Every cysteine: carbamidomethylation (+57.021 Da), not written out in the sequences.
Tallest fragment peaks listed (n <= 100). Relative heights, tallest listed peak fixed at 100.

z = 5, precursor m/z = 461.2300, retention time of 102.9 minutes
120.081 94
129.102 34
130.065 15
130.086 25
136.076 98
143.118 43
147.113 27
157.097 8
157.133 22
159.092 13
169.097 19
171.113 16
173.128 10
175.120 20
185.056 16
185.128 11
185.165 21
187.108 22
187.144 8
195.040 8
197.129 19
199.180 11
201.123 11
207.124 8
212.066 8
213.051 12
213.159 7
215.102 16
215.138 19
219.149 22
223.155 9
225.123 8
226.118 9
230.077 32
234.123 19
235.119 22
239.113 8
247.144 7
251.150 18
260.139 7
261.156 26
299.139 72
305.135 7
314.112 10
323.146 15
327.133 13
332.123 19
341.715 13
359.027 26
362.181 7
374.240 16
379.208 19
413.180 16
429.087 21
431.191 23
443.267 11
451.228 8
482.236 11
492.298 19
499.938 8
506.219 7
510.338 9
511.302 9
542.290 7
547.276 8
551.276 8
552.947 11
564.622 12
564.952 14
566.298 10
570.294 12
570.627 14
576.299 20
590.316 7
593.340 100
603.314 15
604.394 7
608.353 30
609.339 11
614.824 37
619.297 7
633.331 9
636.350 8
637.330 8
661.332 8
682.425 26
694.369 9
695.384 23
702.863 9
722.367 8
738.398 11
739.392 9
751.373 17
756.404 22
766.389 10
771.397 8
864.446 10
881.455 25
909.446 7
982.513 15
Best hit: VDNFVAN[+0.9840]HLATHTWSPHLNK, 55%; or VDN[+0.9840]FVANHLATHTWSPHLNK, 40%
The fragments leave the site open.
Protein: Biorientation of chromosomes in cell division protein 1-like 1 (BOD1L1, Q8NFC6) | Residues: 91-110 | Protein's organism: Homo sapiens | Neutral mass: 2301.114 Da
Fragment assignments under the best match: y1 = 147.11, y2 = 261.16, y3 = 374.24, y4 = 511.30, y5 = 608.35, y6 = 695.38, y7 = 881.46, y8 = 982.51, y12^2 = 702.86, y13^2 = 771.40, y14^3 = 552.95, y15^2 = 864.45, b2 = 215.10, y1-H2O = 129.10, y1-NH3 = 130.09, y9-H2O^2 = 551.28, y11-H2O^2 = 637.33, y12-NH3^2 = 694.37, a2 = 187.11, Imm-F = 120.08, Imm-W = 159.09

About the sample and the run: Species sampled: Homo sapiens. The sample: run type: fraction series; strain: HEK293; material: cells; dose: 250 µg peptide; fraction: 06. For digestion, trypsin was used. Dissociation method: HCD.